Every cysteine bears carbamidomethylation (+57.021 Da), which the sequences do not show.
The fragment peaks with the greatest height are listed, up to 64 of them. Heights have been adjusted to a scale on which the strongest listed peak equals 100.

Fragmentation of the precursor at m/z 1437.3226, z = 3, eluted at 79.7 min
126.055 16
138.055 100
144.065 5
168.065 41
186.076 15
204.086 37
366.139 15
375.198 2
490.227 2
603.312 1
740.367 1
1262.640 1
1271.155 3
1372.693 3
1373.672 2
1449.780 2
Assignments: 375.20 [y3], 490.23 [y4], 603.31 [y5], 740.37 [y6], 1449.78 [y12], 138.06 [HexNAc fragment oxonium], 144.07 [HexNAc fragment oxonium], 168.07 [HexNAc-2H2O oxonium], 186.08 [HexNAc-H2O oxonium], 204.09 [HexNAc oxonium], 366.14 [HexHexNAc oxonium], 1271.16 [Y0^2+], 1372.69 [Y1^2+]
Possible sequences:
1. MIENGSLSFLPTLRELHLDNNK with an N-glycan of about 1769 Da, composition not settled (fairly confident)

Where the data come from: Derived from Mus musculus. Proteolysis: trypsin. Acquisition was done on LTQ Orbitrap Velos.